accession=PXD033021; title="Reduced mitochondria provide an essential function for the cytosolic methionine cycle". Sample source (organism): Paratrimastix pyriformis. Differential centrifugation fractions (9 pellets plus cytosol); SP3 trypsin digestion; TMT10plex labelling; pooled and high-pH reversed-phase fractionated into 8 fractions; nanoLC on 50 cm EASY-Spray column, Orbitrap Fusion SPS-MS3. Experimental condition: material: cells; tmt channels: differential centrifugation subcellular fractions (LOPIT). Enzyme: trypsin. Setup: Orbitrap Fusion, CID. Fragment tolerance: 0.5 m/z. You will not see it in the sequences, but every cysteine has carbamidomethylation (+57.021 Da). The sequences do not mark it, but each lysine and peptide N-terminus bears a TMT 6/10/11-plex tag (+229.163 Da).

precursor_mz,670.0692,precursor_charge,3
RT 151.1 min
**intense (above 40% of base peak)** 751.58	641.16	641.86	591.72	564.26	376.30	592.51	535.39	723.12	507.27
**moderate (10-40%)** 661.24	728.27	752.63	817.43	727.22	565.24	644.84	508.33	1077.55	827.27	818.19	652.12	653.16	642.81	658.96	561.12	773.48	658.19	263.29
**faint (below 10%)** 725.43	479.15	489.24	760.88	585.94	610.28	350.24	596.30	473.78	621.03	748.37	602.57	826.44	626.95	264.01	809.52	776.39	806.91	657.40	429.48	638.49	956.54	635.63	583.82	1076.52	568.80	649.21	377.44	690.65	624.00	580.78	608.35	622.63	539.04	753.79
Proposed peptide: TVVGLQELIVYGMK (99%)
Formula: C87[13C]8H160N18[15N]2O24S
Theoretical neutral mass: 2007.1844 Da
Share of listed intensity explained: 53%
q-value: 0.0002
Measured neutral mass: 2007.186 Da
Order not shown by the fragments: T1-Q6
Assigned peaks: y1 = 376.30, y2 = 507.27, y3 = 564.26, y4 = 727.22, y5 = 826.44, b6 = 827.27, b7 = 956.54, b7++ = 479.15, b8++ = 535.39, b10++ = 641.16, b11++ = 723.12, b12++ = 751.58, b13++ = 817.43, y2-H2O = 489.24, b9++ or y8++ = 591.72, b6-H2O or y5-NH3 = 809.52, y1 isotope = 377.44, y2 isotope = 508.33, y3 isotope = 565.24